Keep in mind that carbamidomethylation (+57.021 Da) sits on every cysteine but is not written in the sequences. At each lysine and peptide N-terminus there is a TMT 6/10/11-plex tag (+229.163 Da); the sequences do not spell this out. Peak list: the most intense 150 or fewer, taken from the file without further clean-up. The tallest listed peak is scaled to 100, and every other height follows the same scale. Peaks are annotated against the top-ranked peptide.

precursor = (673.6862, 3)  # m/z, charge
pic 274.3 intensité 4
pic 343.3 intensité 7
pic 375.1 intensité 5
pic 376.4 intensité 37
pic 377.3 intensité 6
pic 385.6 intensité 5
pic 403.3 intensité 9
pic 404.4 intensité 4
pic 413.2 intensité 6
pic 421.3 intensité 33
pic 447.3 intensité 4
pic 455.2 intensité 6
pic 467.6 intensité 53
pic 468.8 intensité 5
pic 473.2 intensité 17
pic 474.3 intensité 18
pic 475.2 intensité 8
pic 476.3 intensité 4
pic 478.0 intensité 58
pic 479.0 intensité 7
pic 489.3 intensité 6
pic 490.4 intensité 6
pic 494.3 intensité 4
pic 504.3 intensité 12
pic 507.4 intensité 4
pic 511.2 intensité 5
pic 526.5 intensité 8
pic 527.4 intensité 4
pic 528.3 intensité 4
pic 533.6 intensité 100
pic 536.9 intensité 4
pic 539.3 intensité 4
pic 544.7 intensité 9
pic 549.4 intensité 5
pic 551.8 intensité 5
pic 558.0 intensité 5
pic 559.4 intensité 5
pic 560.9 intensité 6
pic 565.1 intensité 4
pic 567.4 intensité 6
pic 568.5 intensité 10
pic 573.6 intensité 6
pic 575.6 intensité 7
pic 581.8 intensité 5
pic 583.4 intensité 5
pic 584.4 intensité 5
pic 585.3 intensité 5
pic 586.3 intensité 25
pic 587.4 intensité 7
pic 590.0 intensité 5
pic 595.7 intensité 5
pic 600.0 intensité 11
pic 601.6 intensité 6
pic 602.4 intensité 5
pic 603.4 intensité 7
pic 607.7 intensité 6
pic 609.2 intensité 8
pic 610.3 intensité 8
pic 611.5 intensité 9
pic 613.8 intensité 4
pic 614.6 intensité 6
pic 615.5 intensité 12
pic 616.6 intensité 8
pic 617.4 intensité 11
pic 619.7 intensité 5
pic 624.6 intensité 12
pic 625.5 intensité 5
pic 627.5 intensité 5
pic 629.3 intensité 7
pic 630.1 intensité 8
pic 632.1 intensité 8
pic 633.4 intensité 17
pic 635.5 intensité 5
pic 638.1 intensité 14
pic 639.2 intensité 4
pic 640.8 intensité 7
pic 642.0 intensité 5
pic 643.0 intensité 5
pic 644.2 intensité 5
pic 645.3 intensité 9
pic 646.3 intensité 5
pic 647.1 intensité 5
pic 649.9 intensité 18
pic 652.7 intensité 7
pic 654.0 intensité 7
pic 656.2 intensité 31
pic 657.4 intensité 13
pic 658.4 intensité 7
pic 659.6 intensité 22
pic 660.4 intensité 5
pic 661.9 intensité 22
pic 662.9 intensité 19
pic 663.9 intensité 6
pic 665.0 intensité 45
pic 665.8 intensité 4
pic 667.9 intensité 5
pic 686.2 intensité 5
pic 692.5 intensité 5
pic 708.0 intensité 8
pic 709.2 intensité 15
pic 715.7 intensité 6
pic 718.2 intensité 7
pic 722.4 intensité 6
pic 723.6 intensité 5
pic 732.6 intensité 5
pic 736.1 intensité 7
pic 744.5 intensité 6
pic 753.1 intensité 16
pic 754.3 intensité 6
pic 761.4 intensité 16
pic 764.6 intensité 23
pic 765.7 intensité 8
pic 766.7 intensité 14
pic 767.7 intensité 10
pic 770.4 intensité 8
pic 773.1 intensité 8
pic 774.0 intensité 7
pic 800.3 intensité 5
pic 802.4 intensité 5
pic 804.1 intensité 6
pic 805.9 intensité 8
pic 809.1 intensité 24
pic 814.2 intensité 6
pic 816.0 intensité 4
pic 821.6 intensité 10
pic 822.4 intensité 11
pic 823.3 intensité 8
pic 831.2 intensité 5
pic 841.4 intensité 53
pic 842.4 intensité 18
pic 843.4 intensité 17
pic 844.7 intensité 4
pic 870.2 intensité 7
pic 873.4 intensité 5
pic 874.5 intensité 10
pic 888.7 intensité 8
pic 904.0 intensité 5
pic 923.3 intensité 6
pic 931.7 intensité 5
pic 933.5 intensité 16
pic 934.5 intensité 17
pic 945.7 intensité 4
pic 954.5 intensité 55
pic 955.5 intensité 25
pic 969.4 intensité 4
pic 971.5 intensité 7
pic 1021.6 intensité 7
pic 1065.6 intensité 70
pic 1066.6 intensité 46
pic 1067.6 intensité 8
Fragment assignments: y2 = 274.3; y3 = 403.3; b5++ = 421.3; y4 = 474.3; y4 isotope = 475.2; b6++ = 478.0; b2 = 494.3; y9++ = 533.6; b8++ = 600.0; b11-H2O++ = 764.6; b4 = 770.4; b12++ = 809.1; y7 = 821.6; b5 = 841.4; b5 isotope = 842.4; b6 = 954.5; b6 isotope = 955.5; y9 = 1065.6; y9 isotope = 1066.6
Matches:
1. YTEM[+15.9949]ALPFFSLAEVR	very high, 99%
Precursor mass error: -0.9 ppm | Bond coverage: 8 of 14 | Protein match: Myogenesis-regulating glycosidase (MYORG, Q6NSJ0) | Protein's organism: Homo sapiens | Observed mass: 2018.037 Da

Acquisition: Sample from Homo sapiens. Conditions of this sample: fraction: 18. Proteolysis was carried out with trypsin. Tandem mass spectra were obtained on Orbitrap Fusion Lumos by means of CID fragmentation. MS2 resolution: low (0.5 m/z tolerance).